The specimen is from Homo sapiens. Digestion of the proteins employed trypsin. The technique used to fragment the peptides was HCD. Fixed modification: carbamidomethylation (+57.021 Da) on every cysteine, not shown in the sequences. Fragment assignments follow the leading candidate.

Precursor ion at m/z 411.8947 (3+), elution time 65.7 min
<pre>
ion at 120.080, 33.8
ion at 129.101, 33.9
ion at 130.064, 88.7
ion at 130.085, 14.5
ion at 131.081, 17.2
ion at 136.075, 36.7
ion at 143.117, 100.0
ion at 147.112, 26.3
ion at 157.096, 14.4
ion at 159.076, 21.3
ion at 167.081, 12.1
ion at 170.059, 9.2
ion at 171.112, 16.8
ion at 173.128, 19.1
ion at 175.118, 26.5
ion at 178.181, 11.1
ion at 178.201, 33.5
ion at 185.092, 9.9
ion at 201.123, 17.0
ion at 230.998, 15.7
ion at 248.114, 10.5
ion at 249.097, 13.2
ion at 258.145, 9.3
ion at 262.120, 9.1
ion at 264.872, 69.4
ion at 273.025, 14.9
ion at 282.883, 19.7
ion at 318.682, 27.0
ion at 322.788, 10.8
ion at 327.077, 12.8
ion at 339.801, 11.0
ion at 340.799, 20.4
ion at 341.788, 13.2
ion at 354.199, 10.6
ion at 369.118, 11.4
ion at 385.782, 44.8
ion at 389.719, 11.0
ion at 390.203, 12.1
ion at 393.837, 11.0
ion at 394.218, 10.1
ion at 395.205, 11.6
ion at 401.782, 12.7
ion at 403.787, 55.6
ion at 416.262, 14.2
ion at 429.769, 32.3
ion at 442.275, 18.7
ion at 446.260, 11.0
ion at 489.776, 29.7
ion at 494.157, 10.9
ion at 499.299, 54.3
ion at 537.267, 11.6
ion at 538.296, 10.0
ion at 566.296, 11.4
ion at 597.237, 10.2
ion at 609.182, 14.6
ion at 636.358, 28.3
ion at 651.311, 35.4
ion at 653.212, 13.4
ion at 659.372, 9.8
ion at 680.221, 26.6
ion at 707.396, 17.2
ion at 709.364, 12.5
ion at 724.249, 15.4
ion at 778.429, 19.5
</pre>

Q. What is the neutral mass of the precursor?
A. With 1.00728 as the proton mass, (m/z − 1.00728) × 3 = 1232.662 Da.

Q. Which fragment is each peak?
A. y1 (175.118) | y4 (442.275) | y5 (499.299) | y6 (636.358) | y6²⁺ (318.682) | y7 (707.396) | y7²⁺ (354.199) | y8 (778.429) | y8²⁺ (389.719) | y9²⁺ (446.260) | y10²⁺ (489.776) | y11²⁺ (538.296) | b2 (159.076) | a2 (131.081)

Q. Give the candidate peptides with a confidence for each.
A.
- ASPSLAAHGPLGR - very strong, 99%

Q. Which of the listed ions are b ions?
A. b2.

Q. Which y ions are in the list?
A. y1, y4, y5, y6, y7, y8, y9, y10 and y11.